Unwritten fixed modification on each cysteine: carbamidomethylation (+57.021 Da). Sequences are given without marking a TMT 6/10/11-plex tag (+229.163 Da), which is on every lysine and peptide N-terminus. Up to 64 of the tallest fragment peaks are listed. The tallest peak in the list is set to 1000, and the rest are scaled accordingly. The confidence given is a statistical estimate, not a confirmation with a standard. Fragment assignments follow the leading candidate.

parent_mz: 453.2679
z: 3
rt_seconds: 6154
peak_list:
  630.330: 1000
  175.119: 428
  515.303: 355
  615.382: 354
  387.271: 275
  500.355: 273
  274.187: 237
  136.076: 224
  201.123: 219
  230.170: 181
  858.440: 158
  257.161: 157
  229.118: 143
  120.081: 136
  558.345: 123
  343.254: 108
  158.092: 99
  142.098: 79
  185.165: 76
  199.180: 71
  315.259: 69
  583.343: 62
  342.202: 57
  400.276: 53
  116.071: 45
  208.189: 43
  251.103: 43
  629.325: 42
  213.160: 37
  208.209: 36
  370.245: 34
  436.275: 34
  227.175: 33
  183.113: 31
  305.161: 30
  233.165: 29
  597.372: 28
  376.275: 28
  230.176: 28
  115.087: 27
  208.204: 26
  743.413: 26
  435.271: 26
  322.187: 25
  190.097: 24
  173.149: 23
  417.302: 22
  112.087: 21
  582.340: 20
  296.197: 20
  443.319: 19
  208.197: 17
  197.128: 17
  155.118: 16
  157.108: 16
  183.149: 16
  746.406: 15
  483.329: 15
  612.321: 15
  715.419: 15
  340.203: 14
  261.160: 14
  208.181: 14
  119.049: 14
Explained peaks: 630.330 is b4, 175.119 is y1, 515.303 is b3, 615.382 is y5, 387.271 is y3, 500.355 is y4, 274.187 is y2, 201.123 is internal DI-CO, 230.170 is intact tag, 858.440 is b6, 257.161 is y2-NH3, 229.118 is internal DI, 343.254 is b1, 158.092 is y1-NH3, 185.165 is internal IV-CO, 199.180 is internal LI-CO, 315.259 is a1, 342.202 is internal IDL, 400.276 is b2, 213.160 is internal IV, 370.245 is y3-NH3, 227.175 is internal LI, 597.372 is y5-H2O, 743.413 is b5, 112.087 is imm(R-NH3), 157.108 is y1-H2O, 483.329 is y4-NH3, 612.321 is b4-H2O, 715.419 is a5
Peptide matches:
1. LGDDIDLIVR 0.99
Chemical formula: C57[13C]4H105N14[15N]O19
Source protein: Eukaryotic translation initiation factor 3 subunit D (EIF3D, O15371)
Position in protein: 365-374
Species: Homo sapiens
Measured neutral mass: 1356.782 Da
Stretches of unproven order: none

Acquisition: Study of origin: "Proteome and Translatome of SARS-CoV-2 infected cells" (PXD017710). The specimen is from Homo sapiens. Experimental condition: run type: fraction series; material: cells; fraction: 3. Proteolysis was carried out with trypsin. Peptides were fragmented with HCD and the spectra were recorded on Q Exactive HF.